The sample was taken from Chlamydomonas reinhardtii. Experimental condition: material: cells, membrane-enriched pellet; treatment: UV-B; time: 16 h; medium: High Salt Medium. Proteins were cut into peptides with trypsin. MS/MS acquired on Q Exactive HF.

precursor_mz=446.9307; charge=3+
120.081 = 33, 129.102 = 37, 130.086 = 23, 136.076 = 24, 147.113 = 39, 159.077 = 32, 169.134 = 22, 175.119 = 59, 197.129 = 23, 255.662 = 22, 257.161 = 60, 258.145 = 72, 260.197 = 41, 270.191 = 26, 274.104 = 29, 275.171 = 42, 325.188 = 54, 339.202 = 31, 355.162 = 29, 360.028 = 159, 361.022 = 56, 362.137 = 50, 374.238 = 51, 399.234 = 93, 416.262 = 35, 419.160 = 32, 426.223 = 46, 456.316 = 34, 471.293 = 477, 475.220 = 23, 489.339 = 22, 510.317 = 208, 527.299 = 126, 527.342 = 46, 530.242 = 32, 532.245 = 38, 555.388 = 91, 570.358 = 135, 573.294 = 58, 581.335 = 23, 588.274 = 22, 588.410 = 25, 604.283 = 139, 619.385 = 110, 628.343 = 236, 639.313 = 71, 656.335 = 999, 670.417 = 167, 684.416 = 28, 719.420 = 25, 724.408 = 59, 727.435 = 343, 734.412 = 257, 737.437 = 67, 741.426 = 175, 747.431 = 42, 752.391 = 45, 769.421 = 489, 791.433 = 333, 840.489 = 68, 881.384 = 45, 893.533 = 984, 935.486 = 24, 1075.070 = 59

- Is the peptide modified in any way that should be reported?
  No.

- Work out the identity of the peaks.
  656.335 [b5+]; 769.421 [b6+]; 471.293 [y4+]; 628.343 [a5+]; 741.426 [a6+]; 570.358 [y5+]; 527.299 [b4+]; 399.234 [b3+]; 258.145 [y2-NH3+]; 639.313 [b5-NH3+]; 257.161 [y2-H2O+]; 325.188 [internal PVQ]; 374.238 [y3+]; 752.391 [b6-NH3+]; 275.171 [y2+]; 147.113 [y1+]; 129.102 [y1-H2O+]; 270.191 [b2+]; 130.086 [y1-NH3+]

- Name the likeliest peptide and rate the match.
  RLEQELVPVQK, 99%
Likely also present: TGDVM[Oxidation]ILK (2+), giving 159.077 [b2+]; 260.197 [y2+]; 274.104 [b3+]; 619.385 [y5+]; 734.412 [y6+]; 791.433 [y7+]